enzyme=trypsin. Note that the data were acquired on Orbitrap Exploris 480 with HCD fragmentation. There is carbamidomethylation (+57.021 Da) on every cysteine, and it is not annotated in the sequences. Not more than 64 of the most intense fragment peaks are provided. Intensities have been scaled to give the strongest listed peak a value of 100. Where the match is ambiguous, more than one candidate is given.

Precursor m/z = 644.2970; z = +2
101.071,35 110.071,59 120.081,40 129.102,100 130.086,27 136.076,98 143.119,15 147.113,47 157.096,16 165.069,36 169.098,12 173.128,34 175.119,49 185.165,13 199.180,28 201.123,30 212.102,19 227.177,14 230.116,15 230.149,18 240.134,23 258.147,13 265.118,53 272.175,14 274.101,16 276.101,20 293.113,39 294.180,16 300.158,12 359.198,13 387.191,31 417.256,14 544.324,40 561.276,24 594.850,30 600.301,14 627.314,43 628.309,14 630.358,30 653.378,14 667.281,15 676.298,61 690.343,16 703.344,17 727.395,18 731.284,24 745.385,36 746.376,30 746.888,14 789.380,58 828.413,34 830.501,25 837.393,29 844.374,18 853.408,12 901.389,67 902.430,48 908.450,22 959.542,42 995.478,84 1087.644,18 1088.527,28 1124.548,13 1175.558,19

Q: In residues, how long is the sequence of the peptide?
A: Residues: 11.

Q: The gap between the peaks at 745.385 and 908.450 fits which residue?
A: The peaks are 163.065 apart, matching tyrosine (Y) with residue mass 163.063.

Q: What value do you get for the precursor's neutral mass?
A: It is 1286.579 Da, since (m/z − 1.00728) × 2 gives that value.

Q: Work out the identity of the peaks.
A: 136.076 is imm Y | 995.478 is y9 | 265.118 is a2 | 175.119 is y1 | 293.113 is b2 | 745.385 is y7 | 630.358 is y6 | 908.450 is y8

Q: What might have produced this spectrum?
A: YESYDAGDVIR [very strong]

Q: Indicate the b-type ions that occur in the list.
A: b2.

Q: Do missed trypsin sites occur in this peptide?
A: No, none.

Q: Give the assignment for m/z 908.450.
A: m/z 908.450 = y8; the last 8 residues (YDAGDVIR), charge 1+.

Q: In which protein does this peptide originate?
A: DUF5054 domain-containing protein (RL3376, Q1MDW3, Rhizobium johnstonii), residues 429 to 439; number of other genes with the same peptide: 4.